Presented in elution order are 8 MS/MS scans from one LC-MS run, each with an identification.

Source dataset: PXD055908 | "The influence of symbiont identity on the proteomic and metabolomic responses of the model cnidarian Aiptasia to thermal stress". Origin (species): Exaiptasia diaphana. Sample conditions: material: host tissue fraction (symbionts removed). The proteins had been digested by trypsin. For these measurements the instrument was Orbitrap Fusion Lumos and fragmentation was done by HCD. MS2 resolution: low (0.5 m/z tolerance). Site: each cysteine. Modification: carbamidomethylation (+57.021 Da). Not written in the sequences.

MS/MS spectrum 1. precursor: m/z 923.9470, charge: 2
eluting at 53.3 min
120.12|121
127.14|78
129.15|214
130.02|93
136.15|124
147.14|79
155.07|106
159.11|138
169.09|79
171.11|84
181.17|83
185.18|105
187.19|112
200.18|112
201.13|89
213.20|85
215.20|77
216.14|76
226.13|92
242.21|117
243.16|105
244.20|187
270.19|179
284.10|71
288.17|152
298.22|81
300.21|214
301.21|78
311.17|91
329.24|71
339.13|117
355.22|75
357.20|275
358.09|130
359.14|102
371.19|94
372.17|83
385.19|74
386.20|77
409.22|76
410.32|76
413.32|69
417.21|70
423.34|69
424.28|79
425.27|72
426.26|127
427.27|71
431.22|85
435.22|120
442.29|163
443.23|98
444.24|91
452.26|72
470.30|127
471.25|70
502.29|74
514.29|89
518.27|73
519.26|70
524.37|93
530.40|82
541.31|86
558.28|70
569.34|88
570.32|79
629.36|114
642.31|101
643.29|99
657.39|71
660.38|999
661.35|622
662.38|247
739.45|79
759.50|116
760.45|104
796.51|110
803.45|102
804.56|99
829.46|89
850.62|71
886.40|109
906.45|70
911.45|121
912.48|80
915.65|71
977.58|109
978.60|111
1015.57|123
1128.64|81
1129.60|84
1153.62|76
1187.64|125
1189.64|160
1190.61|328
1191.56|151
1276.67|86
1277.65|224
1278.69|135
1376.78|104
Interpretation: GPSDIVSPDAFVPQCGAK selected as M+2
Confidence in the match: 0.99
PTMs: only the fixed ones | Measured neutral mass: 1845.879 Da (M+2 peak)
Fragment ions:
y6 660.38
b4 357.20
y1-H2O 129.15
a5 442.29
y11 1189.64
b5 470.30
immonium F 120.12
y4 435.22
b4-H2O 339.13
b3 242.21
y7 759.50
y2-H2O 200.18
y9 977.58
b2 155.07
y6-H2O 642.31
b6 569.34
y12 1276.67
a6 541.31
y1 147.14
a2 127.14
b5-H2O 452.26
a4 329.24
y8 906.45
y4-H2O 417.21

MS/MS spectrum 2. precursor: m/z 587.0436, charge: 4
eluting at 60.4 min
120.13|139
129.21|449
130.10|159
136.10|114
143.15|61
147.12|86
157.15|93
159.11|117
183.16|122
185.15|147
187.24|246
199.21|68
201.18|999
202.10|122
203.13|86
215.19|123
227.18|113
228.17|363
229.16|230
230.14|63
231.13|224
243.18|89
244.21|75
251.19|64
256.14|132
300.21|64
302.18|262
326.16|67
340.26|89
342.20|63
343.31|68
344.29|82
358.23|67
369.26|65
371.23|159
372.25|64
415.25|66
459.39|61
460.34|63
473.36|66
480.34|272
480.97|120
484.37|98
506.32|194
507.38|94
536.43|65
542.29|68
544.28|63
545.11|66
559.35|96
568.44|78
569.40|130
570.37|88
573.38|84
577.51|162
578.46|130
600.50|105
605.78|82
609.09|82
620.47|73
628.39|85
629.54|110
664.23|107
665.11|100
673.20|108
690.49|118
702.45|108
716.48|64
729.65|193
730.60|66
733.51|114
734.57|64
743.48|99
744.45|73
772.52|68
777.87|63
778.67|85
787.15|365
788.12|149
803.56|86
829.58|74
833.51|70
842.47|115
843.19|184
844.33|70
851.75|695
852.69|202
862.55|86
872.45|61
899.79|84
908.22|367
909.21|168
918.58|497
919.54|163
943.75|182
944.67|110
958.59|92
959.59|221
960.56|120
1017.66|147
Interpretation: DLDDALEDLQQKEEELNKAK selected as M+1
Confidence in the match: 0.99
PTMs: none | Measured neutral mass: 2344.145 Da (M+1 peak)
Fragment ions:
a2 201.18
y14²⁺ 851.75
y1-H2O 129.21
y15²⁺ 908.22
y13²⁺ 787.15
y12²⁺ 729.65
y16²⁺ 943.75
y11²⁺ 673.20
y6 702.45
y1 147.12
y5 573.38
b3 344.29
y10²⁺ 609.09
b7 772.52
b3-H2O 326.16
y4 460.34

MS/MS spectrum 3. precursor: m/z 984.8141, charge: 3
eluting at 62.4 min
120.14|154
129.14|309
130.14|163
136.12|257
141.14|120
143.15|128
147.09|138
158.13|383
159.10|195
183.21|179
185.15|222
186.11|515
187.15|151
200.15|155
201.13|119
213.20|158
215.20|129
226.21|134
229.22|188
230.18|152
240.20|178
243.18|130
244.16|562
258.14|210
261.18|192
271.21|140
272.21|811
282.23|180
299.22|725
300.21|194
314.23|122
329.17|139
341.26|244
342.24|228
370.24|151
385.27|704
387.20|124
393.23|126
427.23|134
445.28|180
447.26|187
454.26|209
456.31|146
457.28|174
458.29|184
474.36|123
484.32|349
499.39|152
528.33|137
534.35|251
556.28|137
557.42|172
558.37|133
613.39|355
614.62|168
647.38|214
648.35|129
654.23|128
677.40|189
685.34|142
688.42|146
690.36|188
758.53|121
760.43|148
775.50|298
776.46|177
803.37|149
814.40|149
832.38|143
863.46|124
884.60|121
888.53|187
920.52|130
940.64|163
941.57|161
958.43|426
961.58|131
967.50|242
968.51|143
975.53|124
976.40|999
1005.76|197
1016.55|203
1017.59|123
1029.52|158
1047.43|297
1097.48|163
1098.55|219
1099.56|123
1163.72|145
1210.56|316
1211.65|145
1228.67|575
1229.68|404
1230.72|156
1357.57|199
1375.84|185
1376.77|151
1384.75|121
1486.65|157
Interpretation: NALAQETDVELYNDFPDQIKLSGENK selected as M+1
Confidence in the match: 0.98
PTMs: none | Measured neutral mass: 2951.420 Da (M+1 peak)
Fragment ions:
b3 299.22
y11 1228.67
y2-NH3 244.16
b2 186.11
y11 13C 1229.68
a2 158.13
y1-H2O 129.14
y7 775.50
immonium Y 136.12
y5 534.35
y6 647.38
y9 1016.55
y17²⁺ 1005.76
y2 261.18
y4 447.26
y8 888.53
y12 1375.84
b3-NH3 282.23
y7 13C 776.46
immonium F 120.14
b4 370.24
y12 13C 1376.77
y12²⁺ 688.42
a3 271.21
y1 147.09
y2-H2O 243.18
y9 13C 1017.59
y15²⁺ 884.60

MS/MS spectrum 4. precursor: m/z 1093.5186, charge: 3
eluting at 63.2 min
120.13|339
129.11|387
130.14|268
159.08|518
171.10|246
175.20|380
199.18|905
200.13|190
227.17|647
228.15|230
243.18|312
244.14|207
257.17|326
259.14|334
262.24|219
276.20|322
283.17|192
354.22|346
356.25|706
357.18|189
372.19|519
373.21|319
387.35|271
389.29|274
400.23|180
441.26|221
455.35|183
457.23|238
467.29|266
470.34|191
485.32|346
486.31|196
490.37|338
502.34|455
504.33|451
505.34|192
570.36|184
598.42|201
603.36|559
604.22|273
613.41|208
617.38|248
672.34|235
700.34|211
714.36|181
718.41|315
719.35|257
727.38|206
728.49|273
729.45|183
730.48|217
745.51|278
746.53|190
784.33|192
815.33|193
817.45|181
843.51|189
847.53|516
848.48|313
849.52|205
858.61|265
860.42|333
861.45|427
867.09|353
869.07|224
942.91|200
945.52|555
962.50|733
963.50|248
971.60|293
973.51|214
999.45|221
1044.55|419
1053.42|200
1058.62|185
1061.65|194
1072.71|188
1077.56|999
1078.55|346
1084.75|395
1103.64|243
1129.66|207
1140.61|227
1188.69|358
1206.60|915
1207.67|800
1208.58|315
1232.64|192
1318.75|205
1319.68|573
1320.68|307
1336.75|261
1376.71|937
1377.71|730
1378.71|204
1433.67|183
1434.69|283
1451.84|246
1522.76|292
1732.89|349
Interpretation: LLEELESGQKGGDGNTSWGLEDDEDLTLTR selected as M+1
Confidence in the match: 0.98
PTMs: none | Measured neutral mass: 3277.534 Da (M+1 peak)
Fragment ions:
y9 1077.56
y12 1376.71
y10 1206.60
a2 199.18
y10 13C 1207.67
y8 962.50
y12 13C 1377.71
b3 356.25
b2 227.17
y11 1319.68
y5 603.36
immonium W 159.08
y7 847.53
y1 175.20
y9 13C 1078.55
b4 485.32
y4 490.37
y2 276.20
y6 718.41
y7 13C 848.48
y11 13C 1320.68
y3 389.29
y5 13C 604.22
b4-H2O 467.29
b17²⁺ 858.61
y8 13C 963.50
b9 999.45
b6 727.38
b5 598.42
b16²⁺ 815.33
y23²⁺ 1232.64
a8 843.51
b3 13C 357.18
a5 570.36

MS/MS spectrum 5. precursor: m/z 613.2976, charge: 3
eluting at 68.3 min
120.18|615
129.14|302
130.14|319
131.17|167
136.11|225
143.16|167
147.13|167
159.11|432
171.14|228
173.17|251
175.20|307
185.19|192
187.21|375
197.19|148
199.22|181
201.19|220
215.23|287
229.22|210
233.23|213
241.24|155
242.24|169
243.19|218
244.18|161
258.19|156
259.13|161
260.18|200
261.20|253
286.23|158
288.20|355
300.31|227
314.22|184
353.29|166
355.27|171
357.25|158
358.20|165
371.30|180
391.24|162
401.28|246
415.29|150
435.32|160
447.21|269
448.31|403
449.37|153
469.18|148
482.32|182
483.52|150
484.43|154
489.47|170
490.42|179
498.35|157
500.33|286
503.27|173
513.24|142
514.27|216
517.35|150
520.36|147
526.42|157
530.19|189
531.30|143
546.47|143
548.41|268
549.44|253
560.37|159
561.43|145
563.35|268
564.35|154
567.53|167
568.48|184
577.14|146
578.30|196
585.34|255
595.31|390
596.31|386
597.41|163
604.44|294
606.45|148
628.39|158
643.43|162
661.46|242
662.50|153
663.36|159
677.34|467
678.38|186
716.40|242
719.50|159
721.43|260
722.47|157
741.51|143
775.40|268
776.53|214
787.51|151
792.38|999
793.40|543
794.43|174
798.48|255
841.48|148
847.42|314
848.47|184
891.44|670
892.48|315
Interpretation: TGEIFLADVVDNDSWR selected as M+1
Confidence in the match: 0.99
PTMs: none | Measured neutral mass: 1836.871 Da (M+1 peak)
Fragment ions:
y6 792.38
y7 891.44
immonium F 120.18
y6 13C 793.40
y5 677.34
y3 448.31
b3 288.20
y7 13C 892.48
b8 847.42
y1 175.20
y13²⁺ or y6-NH3 775.40
y4 563.35
b5 548.41
b4 401.28
b6 661.46
a3 260.18
y5 13C 678.38
b8 13C 848.47
b6-H2O 643.43
y3 13C 449.37

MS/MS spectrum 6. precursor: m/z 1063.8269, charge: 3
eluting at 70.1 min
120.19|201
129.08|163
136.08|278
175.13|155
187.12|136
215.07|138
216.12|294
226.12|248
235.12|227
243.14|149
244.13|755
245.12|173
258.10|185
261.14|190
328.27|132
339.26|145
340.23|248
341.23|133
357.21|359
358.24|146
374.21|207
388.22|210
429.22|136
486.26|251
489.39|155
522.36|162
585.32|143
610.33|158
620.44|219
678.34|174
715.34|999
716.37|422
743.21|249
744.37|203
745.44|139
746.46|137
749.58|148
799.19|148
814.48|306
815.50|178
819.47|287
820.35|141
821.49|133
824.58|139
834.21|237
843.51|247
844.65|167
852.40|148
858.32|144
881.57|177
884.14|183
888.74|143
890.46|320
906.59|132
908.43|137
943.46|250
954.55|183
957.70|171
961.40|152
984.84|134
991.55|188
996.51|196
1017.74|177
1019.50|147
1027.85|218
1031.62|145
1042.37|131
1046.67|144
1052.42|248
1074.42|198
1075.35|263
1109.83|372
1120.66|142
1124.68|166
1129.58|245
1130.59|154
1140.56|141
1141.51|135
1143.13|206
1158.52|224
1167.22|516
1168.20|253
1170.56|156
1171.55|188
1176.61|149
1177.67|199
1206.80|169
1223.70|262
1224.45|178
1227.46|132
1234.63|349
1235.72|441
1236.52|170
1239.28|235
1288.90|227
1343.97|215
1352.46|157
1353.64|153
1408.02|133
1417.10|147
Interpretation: NELEQELDDLNDRLDEAGGATAAQMDLNK selected as M+1
Confidence in the match: 0.98
PTMs: none | Measured neutral mass: 3188.459 Da (M+1 peak)
Fragment ions:
b2 244.13
y22²⁺ 1167.22
y21²⁺ 1109.83
b3 357.21
y8 890.46
a2 216.12
y7 819.47
y23²⁺ 1223.70
b4 486.26
a8 943.46
b2-H2O 226.12
b3-NH3 340.23
y5 620.44
y3 374.21
y2 261.14
y9 991.55
a10 1171.55
y1-H2O 129.08
y25²⁺ 1352.46
y4 489.39
y2-H2O 243.14
y12 1176.61
y7 13C 820.35

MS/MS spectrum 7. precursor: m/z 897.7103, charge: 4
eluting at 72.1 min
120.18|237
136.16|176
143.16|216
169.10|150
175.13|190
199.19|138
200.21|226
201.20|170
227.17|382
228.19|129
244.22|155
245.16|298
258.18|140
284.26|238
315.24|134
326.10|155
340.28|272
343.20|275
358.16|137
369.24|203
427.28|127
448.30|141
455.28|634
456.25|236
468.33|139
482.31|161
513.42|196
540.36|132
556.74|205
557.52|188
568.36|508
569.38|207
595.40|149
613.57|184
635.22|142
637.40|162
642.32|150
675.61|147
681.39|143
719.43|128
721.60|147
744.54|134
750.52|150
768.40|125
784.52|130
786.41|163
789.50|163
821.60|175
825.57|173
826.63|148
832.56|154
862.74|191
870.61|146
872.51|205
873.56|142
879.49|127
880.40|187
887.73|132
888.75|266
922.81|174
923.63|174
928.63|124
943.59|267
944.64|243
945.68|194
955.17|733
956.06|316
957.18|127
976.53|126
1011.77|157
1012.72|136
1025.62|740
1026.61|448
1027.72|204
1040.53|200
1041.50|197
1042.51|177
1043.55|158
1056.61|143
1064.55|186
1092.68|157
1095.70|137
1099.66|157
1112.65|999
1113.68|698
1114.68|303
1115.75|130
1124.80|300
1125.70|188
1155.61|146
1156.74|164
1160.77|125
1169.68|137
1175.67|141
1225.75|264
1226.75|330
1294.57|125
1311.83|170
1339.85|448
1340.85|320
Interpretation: LGLLASIRPSFLAPELPAVAEFSTSETM(+15.99)GHSADR selected as M+1
Confidence in the match: 0.99
PTMs: oxidation on M28 | Measured neutral mass: 3586.812 Da (M+1 peak)
Fragment ions:
y18²⁺ 955.17
b13 1339.85
b13 13C 1340.85
y21²⁺ 1124.80
y3-H2O 343.20
b17²⁺ 888.75
b3 284.26
immonium F 120.18
a2 143.16
y1 175.13
y7 789.50
y19²⁺ or y28³⁺ 1011.77
y6 642.32
b11 1155.61
y4 448.30
b5 468.33
y12 1294.57

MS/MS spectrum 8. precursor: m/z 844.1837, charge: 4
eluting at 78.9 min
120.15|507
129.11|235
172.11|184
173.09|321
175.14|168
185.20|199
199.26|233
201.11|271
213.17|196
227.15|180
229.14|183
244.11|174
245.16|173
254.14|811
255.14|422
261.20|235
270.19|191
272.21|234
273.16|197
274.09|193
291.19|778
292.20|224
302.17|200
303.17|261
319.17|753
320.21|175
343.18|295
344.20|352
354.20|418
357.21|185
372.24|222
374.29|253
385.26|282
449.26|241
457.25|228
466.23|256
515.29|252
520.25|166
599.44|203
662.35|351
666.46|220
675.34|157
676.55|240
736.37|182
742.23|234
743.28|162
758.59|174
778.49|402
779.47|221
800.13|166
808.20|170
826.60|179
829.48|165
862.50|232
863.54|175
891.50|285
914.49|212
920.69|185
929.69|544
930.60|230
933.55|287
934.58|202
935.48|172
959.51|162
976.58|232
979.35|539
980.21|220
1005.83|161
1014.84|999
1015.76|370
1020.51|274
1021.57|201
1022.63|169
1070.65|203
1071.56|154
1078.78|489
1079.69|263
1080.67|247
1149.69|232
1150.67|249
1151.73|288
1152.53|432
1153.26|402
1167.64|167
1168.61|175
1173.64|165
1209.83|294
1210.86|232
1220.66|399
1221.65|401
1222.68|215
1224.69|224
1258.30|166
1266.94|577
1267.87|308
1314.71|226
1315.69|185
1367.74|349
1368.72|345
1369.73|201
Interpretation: ATVLLDDINDFQAVNEVYKTFFTEKQPAR selected as M+1
Confidence in the match: 0.95
PTMs: none | Measured neutral mass: 3372.706 Da (M+1 peak)
Fragment ions:
y17²⁺ 1014.84
b3-H2O 254.14
y21²⁺ 1266.94
y15²⁺ or b17²⁺ 929.69
y16²⁺ 979.35
immonium F 120.15
y18²⁺ 1078.78
y19²⁺ 1152.53
b2 173.09
y3 343.18
y20²⁺ 1209.83
b4 385.26
b3 272.21
y8 976.58
y10 1224.69
y5 599.44
b10 1070.65
y2-NH3 229.14
a3 244.11
b14²⁺ or y12²⁺ 758.59
y1 175.14
y7 829.48
y8-NH3 or y24³⁺ 959.51
b10 13C 1071.56